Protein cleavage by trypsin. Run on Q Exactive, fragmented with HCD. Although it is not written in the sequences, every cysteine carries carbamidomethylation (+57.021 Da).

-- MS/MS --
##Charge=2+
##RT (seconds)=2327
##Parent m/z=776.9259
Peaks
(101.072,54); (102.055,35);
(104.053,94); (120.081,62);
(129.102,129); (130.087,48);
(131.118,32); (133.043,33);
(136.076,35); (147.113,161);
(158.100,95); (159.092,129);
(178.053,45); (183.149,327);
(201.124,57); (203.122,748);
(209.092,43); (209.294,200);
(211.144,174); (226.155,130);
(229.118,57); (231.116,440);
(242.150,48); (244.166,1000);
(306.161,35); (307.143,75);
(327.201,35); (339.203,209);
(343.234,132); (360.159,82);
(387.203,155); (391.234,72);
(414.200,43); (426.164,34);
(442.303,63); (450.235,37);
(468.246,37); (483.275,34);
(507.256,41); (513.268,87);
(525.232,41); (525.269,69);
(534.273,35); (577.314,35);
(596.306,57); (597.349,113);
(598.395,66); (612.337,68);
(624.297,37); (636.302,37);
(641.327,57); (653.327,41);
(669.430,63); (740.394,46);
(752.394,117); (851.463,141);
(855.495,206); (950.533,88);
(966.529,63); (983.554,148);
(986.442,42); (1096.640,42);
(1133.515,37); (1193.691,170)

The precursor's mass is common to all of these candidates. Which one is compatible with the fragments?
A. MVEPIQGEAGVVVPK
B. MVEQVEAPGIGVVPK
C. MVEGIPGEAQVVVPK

It's A: MVEPIQGEAGVVVPK. b and y ions matched to peaks: 13 for A, 9 for B and 9 for C.

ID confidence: very strong
Fragment matches:
147.113: y1+ +K
244.166: y2+ +P
343.234: y3+ +V
442.303: y4+ +V
598.395: y6+ +GV
669.430: y7+ +A
855.495: y9+ +GE
983.554: y10+ +Q
1096.640: y11+ +I
1193.691: y12+ +P
597.349: y12++
231.116: b2+ +MV
360.159: b3+ +E
129.102: y1-H2O+
130.087: y1-NH3+
226.155: y2-H2O+
966.529: y10-NH3+
483.275: y10-H2O++
203.122: a2+
183.149: int. PI-CO
201.124: int. VE-CO
211.144: int. PI
229.118: int. VE
242.150: int. IQ
327.201: int. AGVV
339.203: int. PIQ
468.246: int. EPIQ
525.269: int. PIQGE
596.306: int. PIQGEA
101.072: immonium Q
102.055: immonium E
104.053: immonium M